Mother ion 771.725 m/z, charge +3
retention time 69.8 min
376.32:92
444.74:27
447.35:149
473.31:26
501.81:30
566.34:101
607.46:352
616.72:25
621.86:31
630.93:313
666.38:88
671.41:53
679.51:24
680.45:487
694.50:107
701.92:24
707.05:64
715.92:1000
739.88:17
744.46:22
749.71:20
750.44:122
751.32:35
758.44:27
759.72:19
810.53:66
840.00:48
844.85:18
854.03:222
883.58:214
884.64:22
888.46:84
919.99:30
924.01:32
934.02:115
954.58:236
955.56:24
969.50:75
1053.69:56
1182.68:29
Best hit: (+229.16)-SVYDGHGGEEVALYC(+57.02)AK(+229.16) (prob. 99%)
PTMs: a TMT 6/10/11-plex tag on the N-terminus, carbamidomethylation on C15 and a TMT 6/10/11-plex tag on K17 | Molecular formula: C96[13C]8H159N23[15N]2O32S | Calculated monoisotopic mass: 2312.1513 Da | Cleavages seen: 11 of 16 | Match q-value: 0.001 | From protein: Protein phosphatase 1G (PPM1G, O15355) | Location: 57-73 | Taxon: Homo sapiens | Precursor neutral mass: 2312.153 Da | Termini: one end was not made by the enzyme
Peak annotations: y1+ (376.32) | b6++ (444.74) | y2+ (447.35) | b7++ (473.31) | b8++ (501.81) | b9++ (566.34) | y3+ (607.46) | b10-H2O++ (621.86) | b10++ (630.93) | a4+ or y16+++ (666.38) | b11-H2O++ (671.41) | b11++ (680.45) | b4+ (694.50) | b12-H2O++ (707.05) | b12++ (715.92) | y13++ (810.53) | b14++ (854.03) | y5+ (883.58) | y5+ 13C (884.64) | b6+ (888.46) | b15++ (934.02) | y6+ (954.58) | y6+ 13C (955.56) | b16++ (969.50) | y7+ (1053.69) | y8+ (1182.68)

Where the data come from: Taxonomy: Homo sapiens. The sample: run type: fraction series; strain: Jurkat; material: cells; health: T-cell acute lymphoblastic leukemia cell line; time: 4 hours; tmt channels: vehicle (DMSO) x3, ALV1 1 µM, ALV2 1 µM; fraction: 9. Digestion enzyme: trypsin. Fragmentation by CID; spectra measured on Orbitrap Fusion Lumos. Fragment tolerance: 0.5 m/z.